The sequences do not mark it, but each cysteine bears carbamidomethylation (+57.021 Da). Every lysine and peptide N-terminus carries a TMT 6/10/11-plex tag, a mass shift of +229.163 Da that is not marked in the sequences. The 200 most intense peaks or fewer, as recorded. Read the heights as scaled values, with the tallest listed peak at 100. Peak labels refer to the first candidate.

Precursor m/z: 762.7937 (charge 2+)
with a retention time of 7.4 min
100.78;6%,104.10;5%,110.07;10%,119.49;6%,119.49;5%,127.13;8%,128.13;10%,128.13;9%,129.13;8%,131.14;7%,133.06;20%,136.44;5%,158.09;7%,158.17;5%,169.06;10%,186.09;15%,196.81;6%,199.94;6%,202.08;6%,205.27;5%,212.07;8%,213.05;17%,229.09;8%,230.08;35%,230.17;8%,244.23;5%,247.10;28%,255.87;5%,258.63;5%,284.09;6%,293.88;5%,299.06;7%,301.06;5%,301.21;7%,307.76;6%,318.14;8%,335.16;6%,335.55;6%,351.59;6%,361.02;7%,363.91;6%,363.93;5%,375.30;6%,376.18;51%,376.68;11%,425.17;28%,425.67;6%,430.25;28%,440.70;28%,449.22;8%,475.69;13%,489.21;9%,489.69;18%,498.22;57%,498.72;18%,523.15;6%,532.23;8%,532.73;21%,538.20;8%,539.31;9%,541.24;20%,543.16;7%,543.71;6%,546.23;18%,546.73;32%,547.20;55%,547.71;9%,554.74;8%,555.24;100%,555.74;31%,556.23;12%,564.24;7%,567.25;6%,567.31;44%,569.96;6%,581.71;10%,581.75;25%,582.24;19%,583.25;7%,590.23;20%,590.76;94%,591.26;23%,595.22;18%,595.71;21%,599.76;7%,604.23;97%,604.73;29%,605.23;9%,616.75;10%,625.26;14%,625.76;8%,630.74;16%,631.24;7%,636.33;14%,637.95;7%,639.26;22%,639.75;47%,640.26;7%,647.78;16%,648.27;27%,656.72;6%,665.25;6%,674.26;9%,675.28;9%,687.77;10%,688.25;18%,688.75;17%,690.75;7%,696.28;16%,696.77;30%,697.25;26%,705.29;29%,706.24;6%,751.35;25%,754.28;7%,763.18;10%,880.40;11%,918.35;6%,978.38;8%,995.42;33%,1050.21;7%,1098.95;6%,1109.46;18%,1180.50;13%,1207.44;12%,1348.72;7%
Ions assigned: 110.07 = imm H; 127.13 = tag reporter; 128.13 = tag reporter; 128.13 = tag reporter; 129.13 = tag reporter; 131.14 = tag reporter; 133.06 = y1; 158.09 = int NA-CO; 186.09 = int NA; 229.09 = y2-H2O; 230.08 = y2-NH3; 230.17 = cleaved tag; 247.10 = y2; 301.21 = b1; 318.14 = y3; 376.18 = b5-H3PO4++; 376.68 = b5-H3PO4++ iso1; 425.17 = b5++; 425.67 = b5++ iso1; 430.25 = b2; 440.70 = b6-H3PO4++; 489.69 = b6++; 498.22 = b7-H3PO4++; 498.72 = b7-H3PO4++ iso1; 538.20 = b7-H2O++; 539.31 = a3; 547.20 = y5; 555.24 = b8-H3PO4++; 555.74 = b8-H3PO4++ iso1; 567.31 = b3; 590.76 = b9-H3PO4++; 591.26 = b9-H3PO4++ iso1; 595.22 = b8-H2O++; 595.71 = b8-NH3++; 604.23 = b8++; 604.73 = b8++ iso1; 605.23 = b8++ iso2; 630.74 = b9-H2O++; 631.24 = b9-H2O++ iso1; 636.33 = b4-H3PO4; 639.75 = b9++; 647.78 = b10-H3PO4++; 687.77 = b10-H2O++; 688.25 = b10-NH3++; 688.75 = b10-NH3++ iso1; 696.77 = b10++; 751.35 = b5-H3PO4; 754.28 = precursor-NH3++; 880.40 = b6-H3PO4; 978.38 = b6; 995.42 = b7-H3PO4; 1109.46 = b8-H3PO4; 1180.50 = b9-H3PO4; 1207.44 = b8
Best candidate: AEHS[Phospho]DEDNANN - confident, 99%
PTMs: phosphorylation on S4 | Elemental formula: C53[13C]4H87N17[15N]O29P | Calculated monoisotopic mass: 1523.5729 Da | Precursor mass error: -0.0 ppm | Share of listed intensity explained: 64% | Bond coverage: 8 of 10 | Protein's organism: Danio rerio | Neutral mass: 1523.573 Da | Residues the ladder does not order: S4-D5, D7-N8

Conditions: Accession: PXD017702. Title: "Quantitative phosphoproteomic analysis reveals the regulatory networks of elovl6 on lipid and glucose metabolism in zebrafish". Source species: Danio rerio. The sample: material: liver; extract: IMAC phosphopeptide enrichment; tmt mix: wild type and elovl6 knockout livers. Digestion was done with trypsin. Fragmentation by HCD; spectra measured on Q Exactive Plus.